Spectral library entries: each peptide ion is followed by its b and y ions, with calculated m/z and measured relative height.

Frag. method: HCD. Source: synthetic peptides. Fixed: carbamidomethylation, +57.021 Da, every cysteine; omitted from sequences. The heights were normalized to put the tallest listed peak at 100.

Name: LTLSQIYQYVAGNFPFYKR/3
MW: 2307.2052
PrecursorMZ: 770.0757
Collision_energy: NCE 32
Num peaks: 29
175.119 60 y1
215.139 100 b2
303.214 18 y2
328.223 4 b3
355.703 11 y5^2+
415.255 10 b4
429.237 4 y6^2+
466.277 12 y3
514.769 5 y8^2+
543.314 10 b5
550.288 9 y9^2+
613.346 9 y4
656.398 8 b6
681.354 7 y11^2+
710.398 76 y5
745.383 6 y12^2+
826.915 6 y13^2+
857.467 20 y6
883.457 7 y14^2+
947.486 7 y15^2+
947.520 7 b8
971.510 11 y7
1028.531 44 y8
1099.568 73 y9
1110.583 3 b9
1198.637 23 y10
1361.700 16 y11
1489.759 7 y12
1652.822 3 y13

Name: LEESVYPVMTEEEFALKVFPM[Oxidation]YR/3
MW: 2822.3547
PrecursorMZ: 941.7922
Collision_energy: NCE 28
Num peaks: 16
175.119 7 y1
243.134 31 b2
372.177 11 b3
459.209 12 b4
558.277 7 b5
582.270 11 y4
729.339 17 y5
828.407 8 y6
888.437 11 y14^2+
953.958 13 y15^2+
956.502 9 y7
1052.018 100 y17^2+
1133.550 69 y18^2+
1140.623 6 y9
1183.084 12 y19^2+
1291.121 8 y21^2+

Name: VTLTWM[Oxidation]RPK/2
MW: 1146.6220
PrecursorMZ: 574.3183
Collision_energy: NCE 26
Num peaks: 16
147.113 4 y1
201.123 42 b2
244.166 15 y2
314.207 5 b3
367.194 6 y5^2+
400.267 14 y3
415.255 15 b4
417.718 25 y6^2+
474.260 99 y7^2+
524.784 93 y8^2+
547.302 25 y4
733.381 68 y5
834.429 100 y6
904.471 12 b7
947.513 69 y7
1048.561 16 y8

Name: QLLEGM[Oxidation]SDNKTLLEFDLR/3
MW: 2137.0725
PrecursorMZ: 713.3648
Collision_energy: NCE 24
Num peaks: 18
175.119 8 y1
242.150 26 b2
288.203 34 y2
355.234 9 b3
550.298 11 y4
624.851 13 y10^2+
673.835 9 b12^2+
679.341 35 y5
725.880 16 y12^2+
792.425 39 y6
794.898 7 b14^2+
799.398 8 y13^2+
827.909 73 y14^2+
892.430 69 y15^2+
925.946 11 b16^2+
948.972 100 y16^2+
1005.514 7 y17^2+
1006.557 10 y8

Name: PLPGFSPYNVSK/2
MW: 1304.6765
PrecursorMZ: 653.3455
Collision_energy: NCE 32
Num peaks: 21
147.113 5 y1
211.144 32 b2
234.145 16 y2
333.213 5 y3
354.190 3 y6^2+
365.218 1 b4
397.706 1 y7^2+
447.256 8 y4
471.240 1 y8^2+
512.287 1 b5
548.277 99 y10^2+
599.319 1 b6
604.819 5 y11^2+
610.320 3 y5
707.372 61 y6
794.404 41 y7
941.473 27 y8
973.478 1 b9
998.494 58 y9
1095.547 100 y10
1208.631 3 y11

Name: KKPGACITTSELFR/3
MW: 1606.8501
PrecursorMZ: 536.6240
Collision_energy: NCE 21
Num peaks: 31
129.102 22 b2^2+
175.119 6 y1
257.197 15 b2
282.661 1 y4^2+
321.673 25 b6^2+
322.187 16 y2
326.177 8 y5^2+
376.701 23 y6^2+
378.215 100 b7^2+
427.224 26 y7^2+
428.739 89 b8^2+
435.271 22 y3
479.263 51 b9^2+
482.309 5 b5
483.766 8 y8^2+
522.779 26 b10^2+
563.782 5 y9^2+
564.314 31 y4
587.300 19 b11^2+
642.339 11 b6
643.842 12 b12^2+
651.346 71 y5
676.337 55 y12^2+
717.376 7 b13^2+
740.385 14 y13^2+
752.394 81 y6
755.423 16 b7
853.441 75 y7
856.471 6 b8
957.519 2 b9
966.525 8 y8